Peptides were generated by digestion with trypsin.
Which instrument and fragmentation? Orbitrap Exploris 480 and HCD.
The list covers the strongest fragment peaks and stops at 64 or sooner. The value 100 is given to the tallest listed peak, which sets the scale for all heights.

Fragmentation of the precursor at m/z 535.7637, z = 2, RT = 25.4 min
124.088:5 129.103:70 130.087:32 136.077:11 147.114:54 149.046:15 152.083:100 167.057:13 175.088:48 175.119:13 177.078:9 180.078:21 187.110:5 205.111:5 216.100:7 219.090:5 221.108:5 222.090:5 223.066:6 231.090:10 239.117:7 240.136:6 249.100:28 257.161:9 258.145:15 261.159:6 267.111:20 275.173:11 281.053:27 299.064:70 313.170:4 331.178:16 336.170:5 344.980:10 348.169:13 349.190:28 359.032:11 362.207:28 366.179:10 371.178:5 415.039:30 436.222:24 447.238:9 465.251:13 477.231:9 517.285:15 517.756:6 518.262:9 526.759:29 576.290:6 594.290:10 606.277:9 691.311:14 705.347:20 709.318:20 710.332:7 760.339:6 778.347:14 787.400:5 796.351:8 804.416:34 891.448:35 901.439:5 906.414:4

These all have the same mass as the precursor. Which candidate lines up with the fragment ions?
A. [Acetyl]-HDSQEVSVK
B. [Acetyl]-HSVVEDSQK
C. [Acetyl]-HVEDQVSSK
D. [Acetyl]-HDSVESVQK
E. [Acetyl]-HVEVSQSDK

B
Matched fragment ions of the b and y series: 3 for A, 16 for B, 3 for C, 5 for D and 6 for E.

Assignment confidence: 85%
Marked peaks: y1-H2O = 129.10; y1-NH3 = 130.09; y1 = 147.11; a1 = 152.08; b1 = 180.08; internal-SV = 187.11; internal-SQ = 216.10; y4++ = 239.12; b2-H2O = 249.10; y2-H2O = 257.16; y2-NH3 = 258.15; b2 = 267.11; y2 = 275.17; b3-H2O = 348.17; y3 = 362.21; b3 = 366.18; b4-H2O = 447.24; b4 = 465.25; y4 = 477.23; prec-H2O++ = 526.76; b5 = 594.29; y5 = 606.28; b6-H2O = 691.31; y6 = 705.35; b6 = 709.32; b7-H2O = 778.35; b7 = 796.35; y7 = 804.42; y8 = 891.45